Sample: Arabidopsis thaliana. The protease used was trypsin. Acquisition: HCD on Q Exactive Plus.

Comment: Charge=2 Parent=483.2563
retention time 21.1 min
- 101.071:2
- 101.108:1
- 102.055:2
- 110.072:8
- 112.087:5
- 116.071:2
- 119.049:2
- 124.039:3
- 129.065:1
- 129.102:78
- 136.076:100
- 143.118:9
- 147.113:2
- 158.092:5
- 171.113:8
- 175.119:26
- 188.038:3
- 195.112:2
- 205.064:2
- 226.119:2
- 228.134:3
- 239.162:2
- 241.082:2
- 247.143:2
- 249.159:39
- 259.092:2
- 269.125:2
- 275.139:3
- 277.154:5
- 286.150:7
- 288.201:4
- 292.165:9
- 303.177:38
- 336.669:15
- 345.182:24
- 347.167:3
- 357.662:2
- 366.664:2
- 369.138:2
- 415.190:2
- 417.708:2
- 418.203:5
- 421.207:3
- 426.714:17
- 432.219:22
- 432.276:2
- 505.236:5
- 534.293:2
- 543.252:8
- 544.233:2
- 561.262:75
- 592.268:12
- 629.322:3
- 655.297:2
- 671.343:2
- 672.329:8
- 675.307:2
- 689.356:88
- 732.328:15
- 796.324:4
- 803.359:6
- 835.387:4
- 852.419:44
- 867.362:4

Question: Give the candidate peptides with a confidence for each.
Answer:
#1 IYKEEQR, very high

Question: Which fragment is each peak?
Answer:
- y_1, 175.119
- y_2, 303.177
- y_3, 432.219
- y_4, 561.262
- y_5, 689.356
- y_5 2+, 345.182
- y_6, 852.419
- y_6 2+, 426.714
- b_2, 277.154
- b_4, 534.293
- y_1-NH3, 158.092
- y_2-NH3, 286.150
- y_3-NH3, 415.190
- y_4-H2O, 543.252
- y_4-NH3, 544.233
- y_5-H2O, 671.343
- y_5-NH3, 672.329
- y_5-NH3 2+, 336.669
- y_6-NH3, 835.387
- y_6-H2O 2+, 417.708
- y_6-NH3 2+, 418.203
- a_2, 249.159
- int(EE-H2O), 241.082
- int(EE), 259.092
- int(YK), 292.165
- int(YKE), 421.207
- immonium Q, 101.071
- immonium K, 101.108
- immonium E, 102.055
- immonium R-NH3, 112.087
- immonium Y, 136.076

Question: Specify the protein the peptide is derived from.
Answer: NADH dehydrogenase [ubiquinone] iron-sulfur protein 5-A (At2g47690, O82238), residues 92 to 98; it is shared, with other genes numbering 3.

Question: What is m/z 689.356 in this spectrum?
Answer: The ion y_5 accounts for m/z 689.356: the last 5 residues (KEEQR), charge 1+.

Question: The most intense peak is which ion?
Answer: m/z 136.076: immonium Y, the immonium ion of tyrosine.

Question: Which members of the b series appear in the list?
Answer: b2 and b4.